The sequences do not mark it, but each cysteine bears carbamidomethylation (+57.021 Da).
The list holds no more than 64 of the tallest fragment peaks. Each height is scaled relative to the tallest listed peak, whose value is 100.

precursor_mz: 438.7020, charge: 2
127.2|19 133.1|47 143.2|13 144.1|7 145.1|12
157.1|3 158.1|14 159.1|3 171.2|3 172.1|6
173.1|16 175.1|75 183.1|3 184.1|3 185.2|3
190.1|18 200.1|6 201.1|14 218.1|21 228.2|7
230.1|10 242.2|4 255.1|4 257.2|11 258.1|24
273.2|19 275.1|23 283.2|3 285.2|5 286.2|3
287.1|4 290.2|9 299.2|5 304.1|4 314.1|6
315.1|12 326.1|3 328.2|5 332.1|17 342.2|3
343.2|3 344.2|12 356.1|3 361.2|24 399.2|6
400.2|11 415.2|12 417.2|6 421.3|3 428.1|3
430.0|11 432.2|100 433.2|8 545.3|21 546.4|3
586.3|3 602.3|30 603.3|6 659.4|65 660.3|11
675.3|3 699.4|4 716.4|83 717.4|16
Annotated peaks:
ion	m/z
a1+	133.1
y1-NH3+	158.1
y1+	175.1
a2+	190.1
b2-H2O+	200.1
b2+	218.1
y2-NH3+ or y5++	273.2
b3+	275.1
y2+	290.2
a4+	304.1
b4-H2O+	314.1
b4+	332.1
y3-NH3+	344.2
y3+	361.2
y4-NH3+	415.2
a5+	417.2
precursor-H2O++	430.0
y4+	432.2
y4+ isotope	433.2
y5+	545.3
y5+ isotope	546.4
y6+	602.3
y6+ isotope	603.3
y7+	659.4
y7+ isotope	660.3
y8-NH3+	699.4
y8+	716.4
y8+ isotope	717.4
Suggested sequence: CGGGIAADR (prob. 99%)
Chemical formula: C33H57N13O13S; Theoretical neutral mass: 875.3920 Da; Explained intensity: 74%; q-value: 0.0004; Protein: Aldehyde dehydrogenase, mitochondrial (ALDH2, P05091); Cleavage: one end was not made by the enzyme

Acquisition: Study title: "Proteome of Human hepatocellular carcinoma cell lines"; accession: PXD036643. The sample was taken from Homo sapiens. Sample conditions: run type: fraction series; strain: HCCLM3; material: cultured cells; health: hepatocellular carcinoma; medium: DMEM with 10% fetal bovine serum; extract: whole-cell lysate tryptic peptides, high-pH reversed-phase fractionated; fraction: 4. Enzyme: trypsin. Instrument: Q Exactive HF; fragmentation: HCD. Low-resolution MS/MS; allow 0.5 m/z on fragment masses.